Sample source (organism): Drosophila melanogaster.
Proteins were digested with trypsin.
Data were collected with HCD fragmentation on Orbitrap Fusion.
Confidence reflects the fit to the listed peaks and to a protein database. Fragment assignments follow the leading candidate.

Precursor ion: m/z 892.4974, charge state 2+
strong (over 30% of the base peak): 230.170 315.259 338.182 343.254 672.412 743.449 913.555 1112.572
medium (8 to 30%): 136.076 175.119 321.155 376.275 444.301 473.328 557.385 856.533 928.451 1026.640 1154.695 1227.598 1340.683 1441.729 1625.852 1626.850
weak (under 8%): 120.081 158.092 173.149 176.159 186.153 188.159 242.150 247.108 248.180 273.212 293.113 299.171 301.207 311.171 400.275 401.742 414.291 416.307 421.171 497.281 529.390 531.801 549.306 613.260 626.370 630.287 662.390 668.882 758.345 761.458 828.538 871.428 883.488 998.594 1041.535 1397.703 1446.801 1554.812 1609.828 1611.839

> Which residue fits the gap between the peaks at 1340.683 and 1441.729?
Observed 101.046, residue mass 101.048, matched to threonine (T).

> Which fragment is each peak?
imm(Y): 136.08
y1-NH3+: 158.09
y1+: 175.12
intact tag: 230.17
internal-LQ: 242.15
internal-YE: 293.11
internal-GLQ: 299.17
a1+: 315.26
y2-NH3+: 321.16
y2+: 338.18
b1+: 343.25
a2+: 416.31
internal-QYE: 421.17
b2+: 444.30
a3+: 529.39
b3+: 557.39
y4-NH3+: 613.26
y4+: 630.29
b4+: 672.41
b5+: 743.45
y5+: 758.35
a6+: 828.54
b6+: 856.53
y6+: 871.43
p-H2O++: 883.49
b7+: 913.56
y7+: 928.45
b8+: 1026.64
y8+: 1041.54
y9+: 1112.57
b9+: 1154.70
y10+: 1227.60
y11+: 1340.68
y12+: 1441.73
b11+: 1446.80

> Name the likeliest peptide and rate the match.
[TMT6plex]-LTLDALGLQYEYR
Match probability: 0.99
Competing matches: n/a

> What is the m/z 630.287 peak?
Peak at m/z 630.287, assigned y4+: the last 4 residues (YEYR), charge 1+.

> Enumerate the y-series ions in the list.
y1, y2, y4, y5, y6, y7, y8, y9, y10, y11 and y12.